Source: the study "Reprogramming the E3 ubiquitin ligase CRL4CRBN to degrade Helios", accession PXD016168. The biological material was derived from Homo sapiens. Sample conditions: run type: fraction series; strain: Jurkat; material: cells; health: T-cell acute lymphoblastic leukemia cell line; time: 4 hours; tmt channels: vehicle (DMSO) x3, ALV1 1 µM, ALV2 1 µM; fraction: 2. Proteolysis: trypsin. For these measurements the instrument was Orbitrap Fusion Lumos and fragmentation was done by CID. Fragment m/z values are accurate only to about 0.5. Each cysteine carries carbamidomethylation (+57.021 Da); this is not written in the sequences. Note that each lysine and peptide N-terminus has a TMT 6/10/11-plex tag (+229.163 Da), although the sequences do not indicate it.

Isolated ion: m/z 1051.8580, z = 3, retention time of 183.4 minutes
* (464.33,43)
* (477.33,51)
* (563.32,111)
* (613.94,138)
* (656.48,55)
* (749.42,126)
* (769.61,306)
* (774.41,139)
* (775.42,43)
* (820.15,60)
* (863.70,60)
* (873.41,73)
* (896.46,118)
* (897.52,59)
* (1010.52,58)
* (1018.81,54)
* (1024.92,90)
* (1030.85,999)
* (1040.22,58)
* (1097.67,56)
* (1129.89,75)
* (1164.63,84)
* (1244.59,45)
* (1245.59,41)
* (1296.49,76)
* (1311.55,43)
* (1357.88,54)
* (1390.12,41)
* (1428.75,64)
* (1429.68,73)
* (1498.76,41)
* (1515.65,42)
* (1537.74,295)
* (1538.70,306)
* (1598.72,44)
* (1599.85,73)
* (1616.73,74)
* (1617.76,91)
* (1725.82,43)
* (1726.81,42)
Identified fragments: 1538.70 is y10+ isotope, 769.61 is y10++, 1537.74 is y10+, 774.41 is y4+, 613.94 is b9-H2O++, 749.42 is b4+, 896.46 is b5+, 563.32 is b3+, 1617.76 is b13+ isotope, 1164.63 is y7+, 1616.73 is b13+, 873.41 is y5+, 1428.75 is b11+, 820.15 is y11++, 863.70 is y12++, 897.52 is b5+ isotope, 1010.52 is b7+, 1097.67 is b8+, 656.48 is y8++, 477.33 is y2+, 1244.59 is b9+, 1598.72 is b13-H2O+, 775.42 is y4+ isotope, 464.33 is b2+, 1725.82 is y12+, 1311.55 is y8+, 1726.81 is y12+ isotope, 1515.65 is b12+, 1245.59 is b9+ isotope, 1390.12 is b22++
Proposed sequence: YAVWFGGSM(ox)LASTPEFYQVCHTK [secure]
PTMs: oxidation on M9; Elemental formula: C140[13C]8H215N31[15N]2O39S2; Theoretical neutral mass: 3152.5505 Da; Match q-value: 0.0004; Taxon: Homo sapiens; Measured neutral mass: 3152.552 Da